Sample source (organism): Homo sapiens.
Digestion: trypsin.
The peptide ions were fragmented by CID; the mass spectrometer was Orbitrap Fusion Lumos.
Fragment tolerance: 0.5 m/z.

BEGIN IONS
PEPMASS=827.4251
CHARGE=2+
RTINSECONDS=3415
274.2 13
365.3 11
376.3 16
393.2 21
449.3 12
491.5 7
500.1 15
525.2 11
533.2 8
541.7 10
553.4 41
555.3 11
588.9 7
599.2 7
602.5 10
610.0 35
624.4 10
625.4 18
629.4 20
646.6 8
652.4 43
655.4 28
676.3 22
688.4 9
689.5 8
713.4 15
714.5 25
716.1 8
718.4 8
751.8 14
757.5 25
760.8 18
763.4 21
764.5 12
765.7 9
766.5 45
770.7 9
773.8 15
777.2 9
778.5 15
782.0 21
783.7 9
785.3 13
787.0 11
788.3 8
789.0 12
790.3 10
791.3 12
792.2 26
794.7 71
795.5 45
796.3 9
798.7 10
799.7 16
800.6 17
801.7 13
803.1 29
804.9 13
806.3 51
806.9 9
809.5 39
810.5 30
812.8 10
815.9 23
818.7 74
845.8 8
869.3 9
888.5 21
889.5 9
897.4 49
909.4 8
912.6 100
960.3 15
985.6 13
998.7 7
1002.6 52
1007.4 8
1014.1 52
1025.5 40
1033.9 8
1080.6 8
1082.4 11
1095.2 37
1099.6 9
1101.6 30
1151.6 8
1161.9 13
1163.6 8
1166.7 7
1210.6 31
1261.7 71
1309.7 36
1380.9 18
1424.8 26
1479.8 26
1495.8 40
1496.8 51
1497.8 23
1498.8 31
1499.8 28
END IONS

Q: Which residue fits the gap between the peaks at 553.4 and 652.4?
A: The separation is 99.0, consistent with valine (V) at residue mass 99.1.

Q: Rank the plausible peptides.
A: [TMT6plex]-YC[Carbamidomethyl]VNMQGQVAVR
Posterior probability: 99%

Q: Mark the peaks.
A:
274.2,y2
365.3,a1
393.2,b1
553.4,b2
624.4,a3
629.4,y6
652.4,b3
757.5,y7
766.5,b4
818.7,prec-H2O 2+
888.5,y8
889.5,y8 iso1
897.4,b5
985.6,y9-NH3
1002.6,y9
1025.5,b6
1082.4,b7
1101.6,y10
1210.6,b8
1261.7,y11
1309.7,b9
1380.9,b10
1479.8,b11